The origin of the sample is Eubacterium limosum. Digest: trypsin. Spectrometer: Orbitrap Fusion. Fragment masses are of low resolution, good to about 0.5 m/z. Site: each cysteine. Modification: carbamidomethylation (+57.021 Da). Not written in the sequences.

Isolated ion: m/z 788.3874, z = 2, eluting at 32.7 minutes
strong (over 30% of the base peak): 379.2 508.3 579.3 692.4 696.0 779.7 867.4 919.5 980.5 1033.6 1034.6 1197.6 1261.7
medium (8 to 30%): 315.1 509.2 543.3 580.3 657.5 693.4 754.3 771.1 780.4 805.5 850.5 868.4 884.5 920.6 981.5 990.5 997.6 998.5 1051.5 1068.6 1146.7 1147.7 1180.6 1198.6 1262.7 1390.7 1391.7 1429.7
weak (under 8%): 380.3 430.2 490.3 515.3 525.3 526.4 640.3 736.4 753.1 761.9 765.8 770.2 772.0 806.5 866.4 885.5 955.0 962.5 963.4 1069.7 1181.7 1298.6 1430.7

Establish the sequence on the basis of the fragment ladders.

Given a precursor m/z of 788.3874 and a charge of 2+, the neutral mass equals 1574.760 Da.

Start at 19.018 (water plus a proton) and follow the y series from the C-terminus:
y? 379.2: +360.2 = residues left unassigned
y? 508.3: +129.1 = E
y? 579.3: +71.0 = A
y? 692.4: +113.1 = L/I
y? 805.5: +113.1 = L/I
y? 919.5: +114.0 = N
y? 1033.6: +114.1 = N
y? 1146.7: +113.1 = L/I
y? 1261.7: +115.0 = D
y? 1390.7: +129.0 = E
Mass difference, last y ion to MH+: 185.1 = perhaps A + N, or G + K/Q (order unknown)

With a proton (1.007) as the starting point, the b ladder from the N-terminus reads:
b? 315.1: +314.1 = perhaps K/Q + W (order unknown)
b? 430.2: +115.1 = D
b? 543.3: +113.1 = L/I
b? 657.5: +114.2 = N
b? 884.5: +227.0 = perhaps A + R, or K/Q + V, or L/I + N (order unknown)
b? 997.6: +113.1 = L/I
b? 1068.6: +71.0 = A
b? 1197.6: +129.0 = E
b? 1298.6: +101.0 = T
b? 1429.7: +131.1 = M
From the last b ion to the whole peptide (MH+, less water): 128.1 = K/Q

Reading, N- to C-terminus: [185.1]EDLNNLLAETM(K/Q) (unresolved stretches are given as masses). Mass does not tell L from I, so L stands for either.

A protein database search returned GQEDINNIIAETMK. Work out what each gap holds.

185.1 Da is GQ, whose residues add up to 185.080.
The whole peptide comes to 1574.761 Da, against 1574.760 measured.

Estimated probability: 99%
Fragment annotation: b3 = 315.1; y3 = 379.2; y3 iso1 = 380.3; b4 = 430.2; y4-H2O = 490.3; y4 = 508.3; y4 iso1 = 509.2; a5 = 515.3; b5-H2O = 525.3; b5-NH3 = 526.4; b5 = 543.3; y5 = 579.3; y5 iso1 = 580.3; b6-NH3 = 640.3; b6 = 657.5; y6 = 692.4; y6 iso1 = 693.4; y12 2+ = 696.0; b7-NH3 = 754.3; precursor-H2O 2+ = 779.7; y7 = 805.5; y7 iso1 = 806.5; b8-H2O = 866.4; b8-NH3 = 867.4; b8-NH3 iso1 = 868.4; b8 = 884.5; b8 iso1 = 885.5; y8 = 919.5; y8 iso1 = 920.6; b9-NH3 = 980.5; b9-NH3 iso1 = 981.5; b9 = 997.6; b9 iso1 = 998.5; y9 = 1033.6; y9 iso1 = 1034.6; b10-NH3 = 1051.5; b10 = 1068.6; b10 iso1 = 1069.7; y10 = 1146.7; y10 iso1 = 1147.7; b11-NH3 = 1180.6; b11-NH3 iso1 = 1181.7; b11 = 1197.6; b11 iso1 = 1198.6; y11 = 1261.7; y11 iso1 = 1262.7; b12 = 1298.6; y12 = 1390.7; y12 iso1 = 1391.7; b13 = 1429.7; b13 iso1 = 1430.7